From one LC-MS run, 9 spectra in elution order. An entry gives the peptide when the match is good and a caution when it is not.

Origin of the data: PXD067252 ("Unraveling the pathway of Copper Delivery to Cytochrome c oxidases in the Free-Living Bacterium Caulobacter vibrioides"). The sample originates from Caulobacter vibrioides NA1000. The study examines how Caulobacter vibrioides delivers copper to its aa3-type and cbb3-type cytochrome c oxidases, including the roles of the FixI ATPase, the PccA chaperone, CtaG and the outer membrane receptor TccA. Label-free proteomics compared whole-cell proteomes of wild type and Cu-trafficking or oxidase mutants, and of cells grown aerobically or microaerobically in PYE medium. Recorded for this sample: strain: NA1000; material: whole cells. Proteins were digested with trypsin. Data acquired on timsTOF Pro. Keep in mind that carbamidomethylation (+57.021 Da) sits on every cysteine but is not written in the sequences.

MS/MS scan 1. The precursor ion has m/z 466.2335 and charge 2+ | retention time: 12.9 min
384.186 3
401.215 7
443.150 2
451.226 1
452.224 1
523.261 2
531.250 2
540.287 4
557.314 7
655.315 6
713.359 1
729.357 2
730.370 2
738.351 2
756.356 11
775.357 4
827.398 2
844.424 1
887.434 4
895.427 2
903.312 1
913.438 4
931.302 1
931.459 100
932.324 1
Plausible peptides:
- SAERSEPR - strong
- SAESREPR - very weak
Calculated mass: 930.4519 Da
Protein: Uncharacterized protein (CC_0825, Q9A9Y6)
Location: 28-35
Peak identities (first sequence): prec = 931.459 | y6-NH3 = 756.356 | y3 = 401.215 | y3-NH3 = 384.186 | y7-NH3 = 827.398 | b5 = 531.250 | y7 = 844.424

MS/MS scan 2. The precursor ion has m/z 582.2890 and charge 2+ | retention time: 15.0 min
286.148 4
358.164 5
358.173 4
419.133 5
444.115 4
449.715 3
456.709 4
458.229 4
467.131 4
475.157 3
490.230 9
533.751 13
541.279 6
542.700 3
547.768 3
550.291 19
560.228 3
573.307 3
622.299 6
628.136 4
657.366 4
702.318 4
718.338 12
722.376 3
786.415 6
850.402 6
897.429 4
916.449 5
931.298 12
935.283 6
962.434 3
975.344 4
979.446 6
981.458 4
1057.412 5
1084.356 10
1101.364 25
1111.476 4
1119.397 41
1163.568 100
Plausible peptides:
- ALEEVM[Oxidation]RGDK - strong
Calculated mass: 1162.5652 Da
Protein: Lon protease (lon, B8GX12)
Location: 35-44
Peak identities: prec = 1163.568 | prec-CH4SO(2+) = 550.291 | y8(2+) = 490.230 | y7-CH4SO = 786.415 | y8 = 979.446 | y7 = 850.402 | y5 = 622.299 | y6-CH4SO = 657.366 | y4-NH3 = 458.229 | y8-NH3 = 962.434

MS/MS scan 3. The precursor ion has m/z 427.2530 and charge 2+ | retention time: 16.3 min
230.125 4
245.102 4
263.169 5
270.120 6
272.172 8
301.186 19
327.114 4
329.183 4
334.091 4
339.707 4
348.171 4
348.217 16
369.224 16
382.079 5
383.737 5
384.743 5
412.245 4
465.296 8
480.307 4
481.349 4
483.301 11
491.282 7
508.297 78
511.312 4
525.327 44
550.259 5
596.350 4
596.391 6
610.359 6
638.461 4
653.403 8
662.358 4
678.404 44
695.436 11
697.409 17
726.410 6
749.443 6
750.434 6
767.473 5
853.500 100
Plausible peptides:
- SAGLPRPR - very strong
Calculated mass: 852.4930 Da
Protein: Protease HtpX homolog (htpX, B8H051)
Location: 83-90
Peak identities: prec = 853.500 | y4-NH3 = 508.297 | y4 = 525.327 | y6-NH3 = 678.404 | a4 = 301.186 | y6(2+) = 348.217 | y6 = 695.436 | y2 = 272.172 | y7-NH3 = 749.443 | y7(2+) = 383.737 | y4(2+) = 263.169 | y6-NH3(2+) = 339.707 | b4 = 329.183 | b7-NH3 = 662.358

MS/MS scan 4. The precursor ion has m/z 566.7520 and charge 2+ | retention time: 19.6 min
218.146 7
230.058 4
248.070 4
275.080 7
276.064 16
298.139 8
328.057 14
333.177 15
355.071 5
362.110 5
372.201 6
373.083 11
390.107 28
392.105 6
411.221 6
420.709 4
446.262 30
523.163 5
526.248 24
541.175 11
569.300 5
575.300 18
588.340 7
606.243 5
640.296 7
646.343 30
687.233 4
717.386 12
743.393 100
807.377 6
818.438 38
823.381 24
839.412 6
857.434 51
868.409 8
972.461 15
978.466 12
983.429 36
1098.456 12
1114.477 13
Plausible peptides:
- CDNPAELDAK - very strong
Calculated mass: 1131.4866 Da
Protein: Acetolactate synthase (CCNA_02185, A0A0H3CA17)
Location: 536-545
Peak identities: y7 = 743.393 | y8 = 857.434 | y6 = 646.343 | y4 = 446.262 | b3 = 390.107 | PAELD internal = 526.248 | y5 = 575.300 | b2 = 276.064 | y9 = 972.461 | y3 = 333.177 | b3-NH3 = 373.083 | b5-NH3 = 541.175 | PAE internal = 298.139 | y2 = 218.146 | y7(2+) = 372.201 | PAEL internal = 411.221 | y8-H2O = 839.412 | a3 = 362.110 | b6 = 687.233 | a2 = 248.070 | y8-NH3(2+) = 420.709

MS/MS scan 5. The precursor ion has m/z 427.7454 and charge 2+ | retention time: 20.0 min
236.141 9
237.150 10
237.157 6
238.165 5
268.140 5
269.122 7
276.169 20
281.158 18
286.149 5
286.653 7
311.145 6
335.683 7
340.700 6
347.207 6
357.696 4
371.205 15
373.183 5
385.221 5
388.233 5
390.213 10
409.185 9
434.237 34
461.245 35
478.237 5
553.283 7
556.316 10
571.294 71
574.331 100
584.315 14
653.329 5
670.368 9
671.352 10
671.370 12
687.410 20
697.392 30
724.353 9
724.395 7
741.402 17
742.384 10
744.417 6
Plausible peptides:
- LIHGASTR - strong
- LIGHASTR - very weak
Calculated mass: 853.4770 Da
Protein: Nitrogen assimilation regulatory protein ntrX (ntrX, A0A0H3C963)
Location: 182-189
Peak identities (first sequence): y4 = 434.237 | y2 = 276.169 | b6-H2O(2+) = 281.158 | y7 = 741.402 | y7(2+) = 371.205

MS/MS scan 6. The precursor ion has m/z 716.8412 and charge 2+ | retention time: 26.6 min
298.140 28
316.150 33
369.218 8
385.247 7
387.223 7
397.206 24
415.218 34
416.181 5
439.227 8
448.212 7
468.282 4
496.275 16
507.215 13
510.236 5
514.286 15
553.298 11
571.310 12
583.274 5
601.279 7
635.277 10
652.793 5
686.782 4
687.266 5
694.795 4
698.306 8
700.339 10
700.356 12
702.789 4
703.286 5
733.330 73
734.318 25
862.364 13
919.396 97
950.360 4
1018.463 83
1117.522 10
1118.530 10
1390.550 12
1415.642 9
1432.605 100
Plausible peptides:
- ESVVVGEPGMSEGR - strong
Calculated mass: 1431.6664 Da
Protein: Chromosome-partitioning protein ParB (parB, B8GW30)
Location: 2-15
Peak identities: y9 = 919.396 | y10 = 1018.463 | y7 = 733.330 | b4 = 415.218 | b3 = 316.150 | b3-H2O = 298.140 | b4-H2O = 397.206 | b5-H2O = 496.275 | b5 = 514.286 | y8 = 862.364 | b6 = 571.310 | b7 = 700.356 | b6-H2O = 553.298 | y11+i = 1118.530 | y11 = 1117.522 | y4 = 448.212 | a4 = 387.223

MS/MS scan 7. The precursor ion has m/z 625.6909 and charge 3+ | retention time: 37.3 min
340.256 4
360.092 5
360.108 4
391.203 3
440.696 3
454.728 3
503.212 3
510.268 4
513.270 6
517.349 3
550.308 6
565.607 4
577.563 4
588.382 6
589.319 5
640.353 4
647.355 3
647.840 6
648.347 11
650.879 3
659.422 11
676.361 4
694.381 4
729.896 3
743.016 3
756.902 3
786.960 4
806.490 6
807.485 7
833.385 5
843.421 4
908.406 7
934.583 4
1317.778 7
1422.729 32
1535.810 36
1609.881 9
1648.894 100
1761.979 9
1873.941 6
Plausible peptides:
- LILIEDDEKFAATLKR - very strong
Calculated mass: 1874.0513 Da
Protein: Two-component response regulator protein (CCNA_01845, A0A0H3C8Y0)
Location: 7-22
Peak identities: y14 = 1648.894 | y13 = 1535.810 | y12 = 1422.729 | y6 = 659.422 | y15 = 1761.979 | y5 = 588.382 | y7 = 806.490 | y8 = 934.583 | b3 = 340.256 | y11(2+) = 647.355 | y4 = 517.349

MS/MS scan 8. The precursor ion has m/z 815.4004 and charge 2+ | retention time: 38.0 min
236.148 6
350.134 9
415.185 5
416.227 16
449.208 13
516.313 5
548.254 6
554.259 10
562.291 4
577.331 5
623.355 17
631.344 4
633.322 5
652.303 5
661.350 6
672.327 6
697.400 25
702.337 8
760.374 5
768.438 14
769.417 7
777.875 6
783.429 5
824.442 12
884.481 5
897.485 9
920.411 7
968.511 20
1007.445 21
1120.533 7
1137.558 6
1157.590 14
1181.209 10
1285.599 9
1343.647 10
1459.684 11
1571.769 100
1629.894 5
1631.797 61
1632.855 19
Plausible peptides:
- SKFFLSCEDDLLR - strong
Calculated mass: 1628.7868 Da
Protein: Protein translocase subunit SecA (secA, B8H392)
Location: 596-608
Peak identities: y8 = 1007.445 | b5 = 623.355 | y9 = 1120.533 | y7 = 920.411 | y6 = 760.374 | y4 = 516.313 | y5 = 631.344
Another precursor seems to contribute: VYADVLAEAPIAPGSR (2+), giving y4 = 416.227 | b6 = 661.350 | y7 = 697.400 | y8 = 768.438 | y10 = 968.511

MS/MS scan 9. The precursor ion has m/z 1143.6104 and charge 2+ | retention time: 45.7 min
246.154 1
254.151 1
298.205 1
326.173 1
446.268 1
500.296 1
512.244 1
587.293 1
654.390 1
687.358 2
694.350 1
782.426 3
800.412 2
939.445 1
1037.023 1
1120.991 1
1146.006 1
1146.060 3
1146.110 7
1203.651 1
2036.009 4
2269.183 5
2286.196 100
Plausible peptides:
- LTEELTIVNAALWDIEDGKR - weak
Peak identities: prec = 2286.196 | b7-H2O = 782.426 | b6 = 687.358 | b3-H2O = 326.173 | y12(2+) = 694.350